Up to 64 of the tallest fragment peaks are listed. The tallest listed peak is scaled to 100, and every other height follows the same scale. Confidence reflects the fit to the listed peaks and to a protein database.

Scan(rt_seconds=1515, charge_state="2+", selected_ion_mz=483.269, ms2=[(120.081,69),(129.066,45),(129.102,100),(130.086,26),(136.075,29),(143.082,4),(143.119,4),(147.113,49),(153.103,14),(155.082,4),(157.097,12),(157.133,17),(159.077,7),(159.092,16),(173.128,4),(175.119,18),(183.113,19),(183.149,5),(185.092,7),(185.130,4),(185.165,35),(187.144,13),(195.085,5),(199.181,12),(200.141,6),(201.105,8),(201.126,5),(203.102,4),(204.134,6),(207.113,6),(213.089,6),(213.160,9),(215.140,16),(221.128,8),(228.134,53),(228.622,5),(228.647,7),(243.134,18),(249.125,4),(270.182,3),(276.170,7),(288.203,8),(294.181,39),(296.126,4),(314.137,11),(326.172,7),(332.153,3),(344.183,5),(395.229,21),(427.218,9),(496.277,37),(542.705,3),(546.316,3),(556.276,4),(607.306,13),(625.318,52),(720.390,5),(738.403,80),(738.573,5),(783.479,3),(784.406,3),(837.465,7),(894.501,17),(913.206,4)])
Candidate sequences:
* AGVLETTFK, confident
Chemical formula: C44H72N10O14
Intensity explained: 73%
Order not fixed by the main ion series: none
Fragment matches:
* 120.081 = Imm-F
* 129.066 = b2
* 129.102 = y1-H2O
* 130.086 = y1-NH3
* 147.113 = y1
* 157.097 = int(GV)
* 185.092 = int(TT-H2O)
* 185.165 = int(VL-CO)
* 200.141 = a3
* 203.102 = int(TT)
* 213.160 = int(VL)
* 215.140 = int(LE-CO)
* 221.128 = int(TF-CO)
* 228.134 = b3
* 243.134 = int(LE)
* 249.125 = int(TF)
* 270.182 = int(GVL)
* 276.170 = y2-H2O
* 294.181 = y2
* 326.172 = int(LET-H2O)
* 344.183 = int(LET)
* 395.229 = y3
* 496.277 = y4
* 607.306 = y5-H2O
* 625.318 = y5
* 720.390 = y6-H2O
* 738.403 = y6
* 837.465 = y7
* 894.501 = y8

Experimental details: Cleavage enzyme: trypsin. Spectra from Q Exactive HF, fragmentation method HCD.